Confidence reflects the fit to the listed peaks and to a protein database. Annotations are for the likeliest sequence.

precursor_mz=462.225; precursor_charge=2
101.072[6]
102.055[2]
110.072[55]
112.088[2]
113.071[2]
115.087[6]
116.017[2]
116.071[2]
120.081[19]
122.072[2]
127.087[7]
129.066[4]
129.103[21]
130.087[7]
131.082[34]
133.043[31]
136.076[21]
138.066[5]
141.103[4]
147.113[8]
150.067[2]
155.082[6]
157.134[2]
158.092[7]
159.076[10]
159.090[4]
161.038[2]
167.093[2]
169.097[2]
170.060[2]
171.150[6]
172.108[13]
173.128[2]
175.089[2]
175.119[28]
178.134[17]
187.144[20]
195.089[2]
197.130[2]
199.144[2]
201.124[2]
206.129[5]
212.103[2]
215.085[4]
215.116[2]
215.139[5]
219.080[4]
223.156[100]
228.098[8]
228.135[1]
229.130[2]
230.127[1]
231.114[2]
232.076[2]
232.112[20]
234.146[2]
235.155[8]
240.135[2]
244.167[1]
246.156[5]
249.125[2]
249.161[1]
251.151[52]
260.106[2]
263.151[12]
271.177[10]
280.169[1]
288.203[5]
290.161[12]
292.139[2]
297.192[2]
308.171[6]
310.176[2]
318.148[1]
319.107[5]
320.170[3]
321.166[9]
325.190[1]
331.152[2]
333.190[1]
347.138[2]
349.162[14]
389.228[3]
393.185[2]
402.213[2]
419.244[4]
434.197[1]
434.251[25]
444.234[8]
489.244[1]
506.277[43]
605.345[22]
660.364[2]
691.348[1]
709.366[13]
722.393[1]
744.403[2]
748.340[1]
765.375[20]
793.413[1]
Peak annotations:
y1 +R 175.119
y2 +L 288.203
y3 +M 419.244
y4 +S 506.277
y5 +V 605.345
y6 +C(cam) 765.375
b2 +SA 159.076
b3 +C(cam) 319.107
y1-NH3 158.092
y2-NH3 271.177
y3-NH3 402.213
y4-NH3 489.244
a2 131.082
int(VSM) 318.148
int(C(cam)VS) 347.138
immonium R-NH3 112.088
immonium C(cam) 133.043
Possible peptides: {"SAC(cam)VSMLR": "confident"}
PTMs: carbamidomethylation on C3 | Chemical formula: C36H66N12O12S2 | Theoretical neutral mass: 922.4365 Da | Explained intensity: 27% | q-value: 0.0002 | From protein: Cysteine proteinase 1, mitochondrial (NCU08333, Q7SGS9) | Taxon: Neurospora crassa | Precursor neutral mass: 922.435 Da

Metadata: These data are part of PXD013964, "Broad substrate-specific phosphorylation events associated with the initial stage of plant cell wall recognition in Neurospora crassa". Species of origin: Neurospora crassa. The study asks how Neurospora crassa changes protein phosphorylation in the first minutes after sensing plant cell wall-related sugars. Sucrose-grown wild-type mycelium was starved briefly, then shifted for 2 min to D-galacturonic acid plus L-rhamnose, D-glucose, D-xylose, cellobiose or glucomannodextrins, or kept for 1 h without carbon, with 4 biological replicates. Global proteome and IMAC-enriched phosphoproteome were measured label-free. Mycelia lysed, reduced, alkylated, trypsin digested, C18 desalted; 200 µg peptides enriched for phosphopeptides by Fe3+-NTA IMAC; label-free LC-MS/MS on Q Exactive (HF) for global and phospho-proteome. Sample details: strain: FGSC 2489; genotype: wild type; medium: Vogel's salts, pre-grown on 2% sucrose; treatment: D-galacturonic acid + L-rhamnose; dose: 1 mM each; time: 2 minute. The sample was digested using trypsin.